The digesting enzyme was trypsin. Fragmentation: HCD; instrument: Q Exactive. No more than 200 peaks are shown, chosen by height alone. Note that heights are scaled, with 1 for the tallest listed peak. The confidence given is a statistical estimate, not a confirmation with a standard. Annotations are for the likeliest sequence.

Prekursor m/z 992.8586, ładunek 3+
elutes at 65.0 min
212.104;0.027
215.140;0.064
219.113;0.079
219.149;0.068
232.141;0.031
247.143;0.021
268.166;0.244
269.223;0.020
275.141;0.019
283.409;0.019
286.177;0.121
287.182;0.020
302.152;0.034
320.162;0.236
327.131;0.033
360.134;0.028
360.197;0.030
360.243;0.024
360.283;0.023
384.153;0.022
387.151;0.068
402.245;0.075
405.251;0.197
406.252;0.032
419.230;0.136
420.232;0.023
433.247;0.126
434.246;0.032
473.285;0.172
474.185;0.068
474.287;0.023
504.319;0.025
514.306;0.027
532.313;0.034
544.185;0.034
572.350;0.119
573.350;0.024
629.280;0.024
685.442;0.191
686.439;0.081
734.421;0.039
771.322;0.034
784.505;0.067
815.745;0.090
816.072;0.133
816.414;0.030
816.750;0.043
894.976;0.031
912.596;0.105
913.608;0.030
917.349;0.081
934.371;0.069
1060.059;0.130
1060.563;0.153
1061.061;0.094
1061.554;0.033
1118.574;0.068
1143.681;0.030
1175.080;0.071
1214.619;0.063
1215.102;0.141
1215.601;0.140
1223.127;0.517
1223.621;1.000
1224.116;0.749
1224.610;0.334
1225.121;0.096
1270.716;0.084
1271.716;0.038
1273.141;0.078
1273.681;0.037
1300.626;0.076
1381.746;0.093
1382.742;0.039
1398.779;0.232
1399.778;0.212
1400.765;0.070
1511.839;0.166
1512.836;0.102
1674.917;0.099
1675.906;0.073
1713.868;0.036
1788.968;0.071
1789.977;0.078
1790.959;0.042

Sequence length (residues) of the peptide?
27 residues.

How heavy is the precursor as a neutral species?
2975.554 Da, from (m/z − 1.00728) × 3.

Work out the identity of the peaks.
y2+ = 232.141, y4+ = 402.245, y5+ = 473.285, y6+ = 572.350, y7+ = 685.442, y8+ = 784.505, y9+ = 912.596, y12+ = 1270.716, y13+ = 1398.779, y14+ = 1511.839, y15+ = 1674.917, y16+ = 1788.968, y16++ = 894.976, y19++ = 1060.059, y22++ = 1223.127, b2+ = 215.140, b3+ = 286.177, b4+ = 433.247, b5+ = 532.313, y13-NH3+ = 1381.746, y22-NH3++ = 1214.619, b3-H2O+ = 268.166, b5-H2O+ = 514.306, a4+ = 405.251, a5+ = 504.319, internal PN = 212.104, internal AF = 219.113, internal FV-CO = 219.149, internal FV = 247.143, internal TAF-H2O = 302.152, internal TAF = 320.162, internal PND = 327.131, internal PNDG = 384.153, internal TAFV = 419.230, internal PNDGC(cam) = 544.185, b3+ M+1 = 287.182, a4+ M+1 = 406.252, internal TAFV M+1 = 420.232, b4+ M+1 = 434.246, y5+ M+1 = 474.287, y6+ M+1 = 573.350, y7+ M+1 = 686.439, y9+ M+1 = 913.608, y19++ M+1 = 1060.563, y19++ M+2 = 1061.061, y19++ M+3 = 1061.554, y22++ M+1 = 1223.621, y22++ M+2 = 1224.116, y22++ M+3 = 1224.610, y12+ M+1 = 1271.716, y13-NH3+ M+1 = 1382.742, y13+ M+1 = 1399.778, y14+ M+1 = 1512.836, y15+ M+1 = 1675.906, y16+ M+1 = 1789.977

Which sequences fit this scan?
1. ITAFVPNDGC(cam)LNYIQENDKVLVAGLGR (99%)

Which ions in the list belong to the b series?
b2, b3, b4 and b5.